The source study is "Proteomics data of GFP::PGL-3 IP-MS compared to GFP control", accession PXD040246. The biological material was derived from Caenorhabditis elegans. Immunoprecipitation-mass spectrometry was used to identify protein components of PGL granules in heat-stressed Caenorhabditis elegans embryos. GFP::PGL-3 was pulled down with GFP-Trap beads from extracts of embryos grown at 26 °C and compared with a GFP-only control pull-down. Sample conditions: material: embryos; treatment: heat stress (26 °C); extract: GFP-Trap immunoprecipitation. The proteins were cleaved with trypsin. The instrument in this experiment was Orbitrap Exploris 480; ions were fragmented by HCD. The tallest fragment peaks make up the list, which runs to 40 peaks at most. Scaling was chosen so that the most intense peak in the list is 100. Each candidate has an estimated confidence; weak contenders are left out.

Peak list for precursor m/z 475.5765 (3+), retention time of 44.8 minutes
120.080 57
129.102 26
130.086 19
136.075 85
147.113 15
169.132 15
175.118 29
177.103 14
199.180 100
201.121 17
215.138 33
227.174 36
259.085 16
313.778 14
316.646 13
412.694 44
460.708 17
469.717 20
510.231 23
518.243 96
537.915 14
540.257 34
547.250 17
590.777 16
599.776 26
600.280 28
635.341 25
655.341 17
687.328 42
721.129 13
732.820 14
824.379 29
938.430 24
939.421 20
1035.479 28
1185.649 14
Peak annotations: {"175.118": "y1+ +R", "540.257": "y4+ +FMS", "687.328": "y5+ +F", "824.379": "y6+ +H", "412.694": "y6++", "938.430": "y7+ +N", "469.717": "y7++", "1035.479": "y8+ +P", "518.243": "y8++", "599.776": "y9++ +Y", "227.174": "b2+ +LL", "460.708": "y7-H2O++", "199.180": "a2+", "120.080": "imm. F", "136.075": "imm. Y", "600.280": "y9++ iso1"}
Plausible peptides:
- LLYPNHFFMSR: 0.99
PTMs: none
Molecular formula: C68H97N17O15S
Monoisotopic mass: 1423.7071 Da
Mass error: +0.4 ppm
Explained intensity: 66%
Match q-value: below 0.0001
From protein: Serine/threonine-protein phosphatase 5 (pph-5, Q9NES8)
Location: 290-300
Species: Caenorhabditis elegans
Measured neutral mass: 1423.708 Da
Residues whose order the peaks leave open: F8-S10